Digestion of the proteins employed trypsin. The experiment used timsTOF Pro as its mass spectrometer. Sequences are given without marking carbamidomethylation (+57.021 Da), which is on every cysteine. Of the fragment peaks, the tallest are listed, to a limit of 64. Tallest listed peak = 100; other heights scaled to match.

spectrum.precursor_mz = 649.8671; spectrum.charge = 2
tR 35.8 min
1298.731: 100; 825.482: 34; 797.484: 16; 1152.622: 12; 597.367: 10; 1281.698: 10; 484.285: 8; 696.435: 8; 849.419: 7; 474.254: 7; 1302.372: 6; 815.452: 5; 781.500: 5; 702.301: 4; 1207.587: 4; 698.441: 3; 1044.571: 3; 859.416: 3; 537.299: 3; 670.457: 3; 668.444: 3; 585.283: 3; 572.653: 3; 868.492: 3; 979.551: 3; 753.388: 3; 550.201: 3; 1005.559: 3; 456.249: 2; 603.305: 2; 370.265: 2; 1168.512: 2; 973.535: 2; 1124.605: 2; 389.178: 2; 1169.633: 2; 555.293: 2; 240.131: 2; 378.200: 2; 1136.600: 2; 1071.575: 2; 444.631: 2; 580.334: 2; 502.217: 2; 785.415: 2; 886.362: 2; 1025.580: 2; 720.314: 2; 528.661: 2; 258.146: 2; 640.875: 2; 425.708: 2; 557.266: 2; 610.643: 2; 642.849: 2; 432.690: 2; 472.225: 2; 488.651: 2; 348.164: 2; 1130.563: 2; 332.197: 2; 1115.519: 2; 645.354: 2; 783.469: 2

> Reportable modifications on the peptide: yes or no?
No, there is none to report.

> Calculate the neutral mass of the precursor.
It is 1297.720 Da, since (m/z − 1.00728) × 2 gives that value.

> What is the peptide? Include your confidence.
RVLDIVEPTEK (prob. 99%)

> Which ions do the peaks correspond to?
p (1298.731); b7 (825.482); a7 (797.484); b10 (1152.622); b5 (597.367); b4 (484.285); b6 (696.435); y4 (474.254); y7 (815.452); a6 (668.444); y5-H2O (585.283); b9-H2O (1005.559); y4-H2O (456.249); y5 (603.305); y10-H2O (1124.605); b5-NH3 (580.334); y2-H2O (258.146); p-H2O++ (640.875)

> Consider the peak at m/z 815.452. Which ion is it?
The peak at m/z 815.452 comes from y7, that is, the last 7 residues (IVEPTEK), charge 1+.

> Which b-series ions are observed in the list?
b4, b5, b6, b7 and b10.

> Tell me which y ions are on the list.
y4, y5 and y7.

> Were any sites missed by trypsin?
1 missed, following R1.